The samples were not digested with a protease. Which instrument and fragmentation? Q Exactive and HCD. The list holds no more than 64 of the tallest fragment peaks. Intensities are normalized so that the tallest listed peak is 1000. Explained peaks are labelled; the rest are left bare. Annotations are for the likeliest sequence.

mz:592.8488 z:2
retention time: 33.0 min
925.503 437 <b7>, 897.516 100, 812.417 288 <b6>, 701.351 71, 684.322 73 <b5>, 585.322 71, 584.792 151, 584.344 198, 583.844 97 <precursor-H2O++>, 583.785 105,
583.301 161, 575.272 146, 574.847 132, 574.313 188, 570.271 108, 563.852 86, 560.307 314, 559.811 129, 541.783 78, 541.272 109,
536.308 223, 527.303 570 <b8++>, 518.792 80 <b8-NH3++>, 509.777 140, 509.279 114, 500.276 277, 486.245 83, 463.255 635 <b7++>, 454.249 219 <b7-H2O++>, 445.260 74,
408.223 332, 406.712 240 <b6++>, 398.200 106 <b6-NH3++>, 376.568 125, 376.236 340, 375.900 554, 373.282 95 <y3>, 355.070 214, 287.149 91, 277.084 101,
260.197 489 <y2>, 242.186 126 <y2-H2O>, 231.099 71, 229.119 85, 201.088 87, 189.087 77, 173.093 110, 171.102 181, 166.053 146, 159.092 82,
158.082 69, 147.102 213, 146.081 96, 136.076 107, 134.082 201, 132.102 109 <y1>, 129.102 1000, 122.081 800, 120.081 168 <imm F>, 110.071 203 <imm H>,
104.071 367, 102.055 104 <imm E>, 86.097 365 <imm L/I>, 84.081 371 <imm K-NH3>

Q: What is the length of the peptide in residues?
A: Residue count: 9.

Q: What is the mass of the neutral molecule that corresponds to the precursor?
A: 1183.683 Da, i.e. (m/z − 1.00728) × 2.

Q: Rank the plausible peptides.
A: REFHNKLKL (99%)